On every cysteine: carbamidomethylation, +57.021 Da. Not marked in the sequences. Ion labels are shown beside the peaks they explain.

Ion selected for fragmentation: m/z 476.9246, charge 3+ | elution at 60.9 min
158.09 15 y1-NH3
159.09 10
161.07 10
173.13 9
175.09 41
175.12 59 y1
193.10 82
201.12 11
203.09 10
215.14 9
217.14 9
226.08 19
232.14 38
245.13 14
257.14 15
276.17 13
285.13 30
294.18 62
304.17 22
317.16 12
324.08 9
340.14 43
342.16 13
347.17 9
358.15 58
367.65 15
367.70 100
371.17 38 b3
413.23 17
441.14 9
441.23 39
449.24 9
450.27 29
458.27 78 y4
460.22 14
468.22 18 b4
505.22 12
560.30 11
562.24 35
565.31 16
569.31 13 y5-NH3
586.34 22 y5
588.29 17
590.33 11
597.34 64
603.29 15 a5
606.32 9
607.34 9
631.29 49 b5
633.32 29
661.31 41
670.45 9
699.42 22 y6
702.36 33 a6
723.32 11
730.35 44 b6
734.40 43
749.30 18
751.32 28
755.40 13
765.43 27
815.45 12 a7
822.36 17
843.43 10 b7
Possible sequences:
1. [Acetyl]-RGDPYVIQPSVR	75%
Measured neutral mass: 1427.752 Da

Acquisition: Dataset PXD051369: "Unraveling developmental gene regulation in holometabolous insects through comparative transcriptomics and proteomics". The sample was sourced from Bombyx mori. Sample conditions: material: whole animal; time: pupa, day 3 post-pupation; stage: pupa. Proteins were digested with trypsin. Fragmentation: HCD; instrument: Orbitrap Exploris 480.